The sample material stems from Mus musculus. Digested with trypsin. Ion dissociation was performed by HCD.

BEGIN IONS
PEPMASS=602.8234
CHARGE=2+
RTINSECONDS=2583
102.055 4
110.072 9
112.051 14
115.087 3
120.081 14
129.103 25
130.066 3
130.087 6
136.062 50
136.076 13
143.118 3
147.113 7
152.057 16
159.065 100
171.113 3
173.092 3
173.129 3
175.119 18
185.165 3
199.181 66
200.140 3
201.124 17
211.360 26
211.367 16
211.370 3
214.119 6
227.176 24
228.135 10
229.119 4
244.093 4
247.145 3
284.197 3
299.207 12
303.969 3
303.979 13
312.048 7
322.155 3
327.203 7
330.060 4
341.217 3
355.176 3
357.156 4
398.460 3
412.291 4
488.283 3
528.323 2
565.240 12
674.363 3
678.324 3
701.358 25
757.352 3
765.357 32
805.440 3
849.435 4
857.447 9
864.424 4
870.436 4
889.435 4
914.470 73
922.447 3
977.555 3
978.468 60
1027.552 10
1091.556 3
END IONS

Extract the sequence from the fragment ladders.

The 2+ precursor ion, m/z 602.8234, has neutral mass 1203.632 Da.

y series read C-terminus first; origin at water plus a proton (19.018):
y1 175.119: +156.101 = R
y2 322.155: +147.036 = M(+15.99)
y4 565.240: +243.085 = possibly D + Q, or E + N, or G + W (order not shown)
y5 678.324: +113.084 = L/I
y6 765.357: +87.033 = S
y7 864.424: +99.067 = V
y ion 978.468: +114.044 = tentatively N, or G + G
y ion 1091.556: +113.088 = L/I
Delta (MH+ - last y): 113.08 = L/I

b series | from N-terminus | start H+ (1.007):
b2 227.176: +226.169 = tentatively L/I + L/I
b3 284.197: +57.021 = G
b4 341.217: +57.020 = G

Combined: LLGGVSL{243.085}M[+15.9949]R. These steps give only the mass of each gap. I and L are not distinguished.

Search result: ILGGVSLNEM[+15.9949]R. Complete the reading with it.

243.085 Da is NE, whose residues add up to 243.086.
The whole peptide comes to 1203.628 Da, against 1203.632 measured.

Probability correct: 99%
Peak assignments:
Imm-E 102.055
y1 175.119
a2 199.181
int GGV 214.119
b2 227.176
int LGG 228.135
b3 284.197
y2 322.155
int LGGV 327.203
b4 341.217
y4 565.240
y5 678.324
y6-CH4SO 701.358
y6 765.357
y8-CH4SO 857.447
y7 864.424
y9-CH4SO 914.470
y9 978.468
y10-CH4SO 1027.552
y10 1091.556